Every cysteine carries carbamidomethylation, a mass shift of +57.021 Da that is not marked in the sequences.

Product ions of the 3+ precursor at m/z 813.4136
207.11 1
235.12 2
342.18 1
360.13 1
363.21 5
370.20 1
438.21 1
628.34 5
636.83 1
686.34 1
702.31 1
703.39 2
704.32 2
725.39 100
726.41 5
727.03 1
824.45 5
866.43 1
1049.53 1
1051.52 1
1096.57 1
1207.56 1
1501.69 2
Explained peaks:
- 628.34: y5
- 725.39: y6
- 363.21: y6++
- 824.45: y7
- 235.12: b2
- 703.39: b6
- 866.43: b7
- 1096.57: b9
- 1501.69: b12
- 686.34: b6-NH3
- 1207.56: b10-H2O
- 207.11: a2
Possible sequences:
* SFLQQVYTEEEFIVPPVQER: probable
Molecular formula: C112H168N26O35
Cleavages seen: 8 of 19
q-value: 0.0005
Source protein: Transferase (COLO4_34863, A0A1R3GJ56)
Residues: 214-233
Order not fixed by the main ion series: S1-F2, L3-V6, T8-E9, E10-F12, P16-R20

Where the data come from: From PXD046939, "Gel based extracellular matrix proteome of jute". In terms of species, the sample is from Corchorus olitorius. Sample conditions: strain: O-4; material: seedling. Digestion of the proteins employed trypsin. Mass spectrometer: TripleTOF 6600.